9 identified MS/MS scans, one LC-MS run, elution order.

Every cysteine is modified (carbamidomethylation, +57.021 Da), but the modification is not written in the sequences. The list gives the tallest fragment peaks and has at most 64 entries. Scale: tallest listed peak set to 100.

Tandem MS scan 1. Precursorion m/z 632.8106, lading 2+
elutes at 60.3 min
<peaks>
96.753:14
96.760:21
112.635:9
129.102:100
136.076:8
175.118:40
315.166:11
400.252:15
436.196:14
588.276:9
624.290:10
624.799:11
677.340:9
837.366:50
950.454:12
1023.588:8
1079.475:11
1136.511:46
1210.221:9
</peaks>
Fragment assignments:
837.366,y(6)
1136.511,y(9)
175.118,y(1)
436.196,y(3)
950.454,y(7)
315.166,b(3)
624.290,parent-NH3^2
588.276,b(5)
677.340,y(5)
Best candidate: KGEICQLTCR
Reliability: 99%
Competing matches: none found

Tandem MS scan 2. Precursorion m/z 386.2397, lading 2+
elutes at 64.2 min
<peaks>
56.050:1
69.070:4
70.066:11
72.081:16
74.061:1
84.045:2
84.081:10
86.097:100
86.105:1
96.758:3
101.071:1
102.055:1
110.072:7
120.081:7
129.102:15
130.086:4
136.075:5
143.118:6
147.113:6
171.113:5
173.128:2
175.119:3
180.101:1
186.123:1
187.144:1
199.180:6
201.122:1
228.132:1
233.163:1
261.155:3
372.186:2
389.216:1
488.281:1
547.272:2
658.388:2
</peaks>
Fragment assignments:
86.097,immonium L/I
72.081,immonium V
129.102,y(1)-H2O
84.081,immonium K-NH3
143.118,a(2)
147.113,y(1)
171.113,b(2)
130.086,y(1)-NH3
261.155,y(2)
84.045,immonium Q-NH3
658.388,y(6)
372.186,y(3)-NH3
228.132,internal VQ
488.281,y(4)
101.071,immonium Q
389.216,y(3)
Best candidate: IGLVQNK
Reliability: 99%
Competing matches: none found

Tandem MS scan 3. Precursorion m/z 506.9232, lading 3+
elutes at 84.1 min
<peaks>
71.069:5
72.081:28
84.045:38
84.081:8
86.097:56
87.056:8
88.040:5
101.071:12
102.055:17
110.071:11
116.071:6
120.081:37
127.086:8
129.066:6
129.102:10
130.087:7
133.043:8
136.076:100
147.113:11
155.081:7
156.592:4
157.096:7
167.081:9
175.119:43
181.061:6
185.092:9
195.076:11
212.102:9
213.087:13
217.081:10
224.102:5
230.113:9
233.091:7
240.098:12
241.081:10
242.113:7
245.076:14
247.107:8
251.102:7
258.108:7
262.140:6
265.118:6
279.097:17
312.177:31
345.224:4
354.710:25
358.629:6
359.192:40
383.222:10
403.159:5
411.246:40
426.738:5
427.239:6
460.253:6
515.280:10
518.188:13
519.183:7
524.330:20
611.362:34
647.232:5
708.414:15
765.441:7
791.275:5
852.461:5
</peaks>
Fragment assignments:
86.097,immonium L/I
359.192,y(3)
84.045,immonium E-H2O
120.081,immonium F
72.081,immonium V
102.055,immonium E
147.113,y(1)
515.280,y(5)
129.102,y(1)-H2O
84.081,immonium K-NH3
87.056,immonium N
130.087,y(1)-NH3
262.140,y(2)
88.040,immonium D
Best candidate: LTREENNFGVPDK
Reliability: 90%
Competing matches: none found
Further peaks fit a co-eluting peptide: QEYDESGPSIVHR, charge 3, m/z 506.24; its peaks: y(1) 175.119, b(2) 258.108, y(2) 312.177, y(3) 411.246, y(4) 524.330, y(5) 611.362, y(6) 708.414, y(7) 765.441

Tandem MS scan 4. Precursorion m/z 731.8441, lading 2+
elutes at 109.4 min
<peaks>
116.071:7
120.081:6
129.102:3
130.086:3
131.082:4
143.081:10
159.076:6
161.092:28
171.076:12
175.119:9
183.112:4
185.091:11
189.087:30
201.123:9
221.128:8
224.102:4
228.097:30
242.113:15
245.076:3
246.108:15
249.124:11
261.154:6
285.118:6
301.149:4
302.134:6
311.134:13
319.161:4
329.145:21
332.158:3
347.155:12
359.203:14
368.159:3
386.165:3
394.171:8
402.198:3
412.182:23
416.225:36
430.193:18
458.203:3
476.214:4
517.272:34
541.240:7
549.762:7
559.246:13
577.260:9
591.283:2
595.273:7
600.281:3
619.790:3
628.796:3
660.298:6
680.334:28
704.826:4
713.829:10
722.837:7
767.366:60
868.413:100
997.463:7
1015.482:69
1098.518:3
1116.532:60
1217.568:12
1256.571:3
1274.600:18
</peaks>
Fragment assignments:
868.413,y(8)
1015.482,y(9)
1116.532,y(10)
767.366,y(7)
416.225,y(4)
517.272,y(5)
189.087,b(2)
228.097,b(3)-H2O
680.334,y(6)
161.092,a(2)
329.145,b(4)-H2O
1274.600,y(12)
430.193,b(5)-H2O
246.108,b(3)
242.113,internal GPS
359.203,y(3)
1217.568,y(11)
347.155,b(4)
171.076,b(2)-H2O
185.091,internal PS
249.124,internal TF
577.260,b(6)-H2O
175.119,y(1)
221.128,internal TF-CO
722.837,parent-H2O^2
549.762,y(10)-H2O^2
595.273,b(6)
997.463,y(9)-H2O
120.081,immonium F
159.076,internal GT
224.102,internal GPS-H2O
131.082,internal GT-CO
319.161,a(4)
1098.518,y(10)-H2O
600.281,y(11)-H2O^2
628.796,y(12)-H2O^2
Best candidate: TSGTTFTSYTGPSR
Reliability: 99%
Competing matches: none found

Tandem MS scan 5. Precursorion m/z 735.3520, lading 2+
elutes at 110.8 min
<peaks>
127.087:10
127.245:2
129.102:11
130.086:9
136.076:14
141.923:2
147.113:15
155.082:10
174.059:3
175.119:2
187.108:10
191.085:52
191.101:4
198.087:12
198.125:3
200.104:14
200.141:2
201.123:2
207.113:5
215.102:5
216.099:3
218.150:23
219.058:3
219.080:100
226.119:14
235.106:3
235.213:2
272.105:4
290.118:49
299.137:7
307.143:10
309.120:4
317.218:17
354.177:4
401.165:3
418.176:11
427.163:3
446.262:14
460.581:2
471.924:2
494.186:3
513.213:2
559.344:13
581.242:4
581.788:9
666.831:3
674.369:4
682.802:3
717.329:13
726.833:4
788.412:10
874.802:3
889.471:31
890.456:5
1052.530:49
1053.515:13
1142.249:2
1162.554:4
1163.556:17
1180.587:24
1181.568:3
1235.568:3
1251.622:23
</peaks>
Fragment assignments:
219.080,b(2)
191.085,a(2)
290.118,b(3)
1052.530,y(9)
889.471,y(8)
1180.587,y(10)
218.150,y(2)
1251.622,y(11)
1163.556,y(10)-NH3
317.218,y(3)
147.113,y(1)
136.076,immonium Y
226.119,b(3)-CH4SO
446.262,y(4)
200.104,internal AQ
559.344,y(5)
198.087,internal TN-H2O
129.102,y(1)-H2O
418.176,b(4)
788.412,y(7)
155.082,b(2)-CH4SO
130.086,y(1)-NH3
581.788,y(10)-H2O^2
354.177,b(4)-CH4SO
674.369,y(6)
726.833,parent-NH3^2
272.105,b(3)-H2O
581.242,b(5)
494.186,internal YTND
216.099,internal TN
201.123,y(2)-NH3
200.141,y(2)-H2O
Best candidate: M(ox)AAQYTNDIEVAK
Reliability: 99%
Competing matches: none found

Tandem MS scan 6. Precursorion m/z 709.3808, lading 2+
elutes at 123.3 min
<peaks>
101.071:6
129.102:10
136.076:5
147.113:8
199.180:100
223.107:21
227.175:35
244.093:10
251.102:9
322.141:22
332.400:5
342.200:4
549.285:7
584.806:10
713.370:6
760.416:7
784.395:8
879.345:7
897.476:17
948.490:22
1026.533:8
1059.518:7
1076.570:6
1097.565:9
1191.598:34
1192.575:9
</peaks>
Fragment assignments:
199.180,a(2)
227.175,b(2)
1191.598,y(11)
948.490,y(9)
244.093,internal DQ
129.102,y(1)-H2O
147.113,y(1)
1059.518,y(10)-NH3
760.416,y(7)
101.071,immonium Q
1076.570,y(10)
342.200,b(3)
Best candidate: IIDQSTGNELTVK
Reliability: 90%
Competing matches: none found
Further peaks fit a co-eluting peptide: SYAAEIAHNISSR, charge 2, m/z 709.85; its peaks: b(2) 251.102, b(3) 322.141, y(6) 713.370, y(9) 1026.533, y(10) 1097.565

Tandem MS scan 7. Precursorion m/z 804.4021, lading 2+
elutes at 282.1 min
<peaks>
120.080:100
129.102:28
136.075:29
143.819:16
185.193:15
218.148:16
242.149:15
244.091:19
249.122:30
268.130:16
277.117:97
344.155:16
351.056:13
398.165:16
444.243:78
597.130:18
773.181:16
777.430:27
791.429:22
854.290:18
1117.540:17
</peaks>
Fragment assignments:
120.080,immonium F
277.117,b(2)
444.243,y(4)
249.122,a(2)
136.075,immonium Y
129.102,y(1)-H2O
791.429,y(7)
1117.540,y(9)
218.148,y(2)
Best candidate: FELTYYALYPEAK
Reliability: 90%
Competing matches: none found

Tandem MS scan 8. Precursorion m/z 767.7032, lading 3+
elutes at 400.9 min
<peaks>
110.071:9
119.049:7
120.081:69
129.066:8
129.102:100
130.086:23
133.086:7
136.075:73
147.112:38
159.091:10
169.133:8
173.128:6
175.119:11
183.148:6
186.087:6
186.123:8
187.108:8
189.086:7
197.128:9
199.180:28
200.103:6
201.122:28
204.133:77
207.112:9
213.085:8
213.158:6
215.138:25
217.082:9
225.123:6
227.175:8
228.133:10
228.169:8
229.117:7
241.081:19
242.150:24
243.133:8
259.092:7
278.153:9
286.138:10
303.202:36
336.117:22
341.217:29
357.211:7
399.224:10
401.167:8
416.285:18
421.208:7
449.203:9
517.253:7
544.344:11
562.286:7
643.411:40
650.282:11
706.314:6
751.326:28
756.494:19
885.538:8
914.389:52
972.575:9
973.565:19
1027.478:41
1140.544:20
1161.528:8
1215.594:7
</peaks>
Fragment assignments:
129.102,y(1)-H2O
136.075,immonium Y
914.389,y(7)
1027.478,y(8)
147.112,y(1)
751.326,y(6)
130.086,y(1)-NH3
336.117,b(3)
1140.544,y(9)
650.282,y(5)
399.224,internal GDIL
286.138,internal GDI
278.153,y(2)
449.203,b(4)
401.167,internal ADDV
1161.528,b(11)
562.286,b(5)
421.208,a(4)
Best candidate: YGDILADDVAQLLYTNEEMK
Reliability: 99%
Competing matches: none found

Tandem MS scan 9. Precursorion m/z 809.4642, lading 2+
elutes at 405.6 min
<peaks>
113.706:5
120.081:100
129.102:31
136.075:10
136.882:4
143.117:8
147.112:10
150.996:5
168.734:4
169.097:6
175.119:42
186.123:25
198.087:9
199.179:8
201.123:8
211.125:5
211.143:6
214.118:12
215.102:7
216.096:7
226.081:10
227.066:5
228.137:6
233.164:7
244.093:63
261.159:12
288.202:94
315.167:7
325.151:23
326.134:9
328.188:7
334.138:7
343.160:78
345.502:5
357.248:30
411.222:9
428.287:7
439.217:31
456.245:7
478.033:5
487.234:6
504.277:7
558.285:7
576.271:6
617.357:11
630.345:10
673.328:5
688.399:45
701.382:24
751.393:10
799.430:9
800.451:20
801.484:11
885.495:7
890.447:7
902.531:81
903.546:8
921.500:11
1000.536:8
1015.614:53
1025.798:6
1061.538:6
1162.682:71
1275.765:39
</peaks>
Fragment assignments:
120.081,immonium F
288.202,y(2)
902.531,y(8)
343.160,b(3)
1162.682,y(10)
244.093,b(2)
1015.614,y(9)
688.399,y(6)
175.119,y(1)
1275.765,y(11)
439.217,b(4)-NH3
325.151,b(3)-H2O
800.451,parent-H2O^2
261.159,internal LF
617.357,y(5)
801.484,y(7)
226.081,b(2)-H2O
326.134,b(3)-NH3
799.430,b(7)-H2O
315.167,a(3)
504.277,y(4)
456.245,b(4)
216.096,a(2)
233.164,internal LF-CO
885.495,y(8)-NH3
328.188,internal DVL
215.102,internal DV
227.066,b(2)-NH3
Best candidate: QDVLFLTIALTDIR
Reliability: 99%
Competing matches: none found

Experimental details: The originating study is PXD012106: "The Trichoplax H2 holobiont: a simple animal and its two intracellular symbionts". The biological material was derived from Trichoplax sp. H2. Conditions of this sample: material: whole animals. The protease here was trypsin. Fragmentation by HCD; spectra measured on Q Exactive.